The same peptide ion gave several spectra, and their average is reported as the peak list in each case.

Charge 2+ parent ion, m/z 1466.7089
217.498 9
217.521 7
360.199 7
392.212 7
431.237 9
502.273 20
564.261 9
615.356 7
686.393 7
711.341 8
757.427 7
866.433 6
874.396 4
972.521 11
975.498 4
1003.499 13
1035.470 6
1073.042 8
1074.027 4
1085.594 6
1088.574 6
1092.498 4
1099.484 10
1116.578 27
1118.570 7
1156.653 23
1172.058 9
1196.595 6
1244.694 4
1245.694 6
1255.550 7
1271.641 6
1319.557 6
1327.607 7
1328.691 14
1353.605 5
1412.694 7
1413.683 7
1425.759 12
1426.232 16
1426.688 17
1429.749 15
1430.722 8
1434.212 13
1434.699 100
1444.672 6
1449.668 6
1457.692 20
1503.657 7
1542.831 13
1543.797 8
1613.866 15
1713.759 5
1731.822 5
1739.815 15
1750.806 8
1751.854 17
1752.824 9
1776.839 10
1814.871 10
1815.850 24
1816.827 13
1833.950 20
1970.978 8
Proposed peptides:
- TLLM[Oxidation]DEQDHGYALTGDALSQAAIAAANR [0.99]
Modifications: oxidation on M4
Backbone bonds with an ion: 17 of 27
Source protein: Cytidine deaminase (cdd, P0ABF6)
What each peak is:
217.498 9 unknown
217.521 7 unknown
360.199 7 y3
392.212 7 unknown
431.237 9 y4
502.273 20 y5
564.261 9 unknown
615.356 7 y6
686.393 7 y7
711.341 8 unknown
757.427 7 y8
866.433 6 unknown
874.396 4 unknown
972.521 11 y10
975.498 4 unknown
1003.499 13 unknown
1035.470 6 b9-64
1073.042 8 unknown
1074.027 4 unknown
1085.594 6 y11
1088.574 6 unknown
1092.498 4 b10-64
1099.484 10 b9
1116.578 27 unknown
1118.570 7 unknown
1156.653 23 y12
1172.058 9 y23^2
1196.595 6 unknown
1244.694 4 unknown
1245.694 6 unknown
1255.550 7 b11-64
1271.641 6 y13
1319.557 6 b11
1327.607 7 unknown
1328.691 14 y14
1353.605 5 unknown
1412.694 7 y15-17
1413.683 7 y15-17 M+1
1425.759 12 unknown
1426.232 16 unknown
1426.688 17 unknown
1429.749 15 y15
1430.722 8 unknown
1434.212 13 unknown
1434.699 100 parent-64^2
1444.672 6 unknown
1449.668 6 unknown
1457.692 20 parent-18^2
1503.657 7 b13
1542.831 13 y16
1543.797 8 unknown
1613.866 15 y17
1713.759 5 unknown
1731.822 5 unknown
1739.815 15 unknown
1750.806 8 unknown
1751.854 17 unknown
1752.824 9 unknown
1776.839 10 unknown
1814.871 10 unknown
1815.850 24 unknown
1816.827 13 unknown
1833.950 20 y19
1970.978 8 y20

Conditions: Taxon: Escherichia coli. How were the ions fragmented? By HCD.